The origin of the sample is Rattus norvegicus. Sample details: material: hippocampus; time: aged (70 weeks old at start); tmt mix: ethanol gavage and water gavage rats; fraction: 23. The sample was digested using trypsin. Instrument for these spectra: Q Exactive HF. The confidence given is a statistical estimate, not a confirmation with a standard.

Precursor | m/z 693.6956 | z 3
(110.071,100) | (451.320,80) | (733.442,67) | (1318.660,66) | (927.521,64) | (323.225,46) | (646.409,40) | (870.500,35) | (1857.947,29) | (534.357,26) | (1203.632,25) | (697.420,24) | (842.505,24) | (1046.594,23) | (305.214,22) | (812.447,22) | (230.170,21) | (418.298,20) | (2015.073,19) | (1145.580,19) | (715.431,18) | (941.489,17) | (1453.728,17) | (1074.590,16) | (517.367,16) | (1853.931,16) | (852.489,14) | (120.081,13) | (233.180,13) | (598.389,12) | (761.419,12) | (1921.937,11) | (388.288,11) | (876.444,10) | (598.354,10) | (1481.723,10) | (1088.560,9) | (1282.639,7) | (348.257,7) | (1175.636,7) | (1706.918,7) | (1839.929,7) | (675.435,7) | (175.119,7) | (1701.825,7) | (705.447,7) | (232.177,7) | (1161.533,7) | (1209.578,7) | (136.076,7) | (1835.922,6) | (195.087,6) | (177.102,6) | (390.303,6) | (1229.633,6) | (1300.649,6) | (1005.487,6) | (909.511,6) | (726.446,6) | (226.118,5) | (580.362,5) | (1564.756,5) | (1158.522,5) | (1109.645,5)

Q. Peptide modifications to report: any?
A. Yes, modified as follows: a TMTpro tag on the N-terminus, oxidation on M11 and a TMTpro tag on K12.

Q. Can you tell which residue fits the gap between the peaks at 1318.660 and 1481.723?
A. gap=163.063; residue=tyrosine (Y); residue mass=163.063

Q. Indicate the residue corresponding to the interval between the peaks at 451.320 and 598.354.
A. Here the gap is 147.034, a match for methionine (M) with oxidation with its residue mass of 147.035.

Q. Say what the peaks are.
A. y1 = 451.320, y2 = 598.354, y3 = 761.419, y4 = 876.444, y5 = 1005.487, y7 = 1209.578, b1 = 418.298, b2 = 517.367, b3 = 646.409, b4 = 733.442, b5 = 870.500, b6 = 927.521, b7 = 1074.590, b8 = 1203.632, b9 = 1318.660, b10 = 1481.723, y2-CH4SO = 534.357, y3-CH4SO = 697.420, y4-CH4SO = 812.447, y5-CH4SO = 941.489, y6-CH4SO = 1088.560, y7-CH4SO = 1145.580, y8-CH4SO = 1282.639, b4-H2O = 715.431, b5-H2O = 852.489, b6-H2O = 909.511, b9-H2O = 1300.649, b11-CH4SO = 1564.756, a1 = 390.303, a4 = 705.447, a5 = 842.505, a7 = 1046.594, a8 = 1175.636, a10 = 1453.728, internal HG = 195.087, H immonium = 110.071, F immonium = 120.081, Y immonium = 136.076, tag ion = 305.214

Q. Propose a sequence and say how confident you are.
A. (tmtpro)-LVESHGFEDYM(ox)K(tmtpro)
Reliability: confident
Not ruled out: nothing close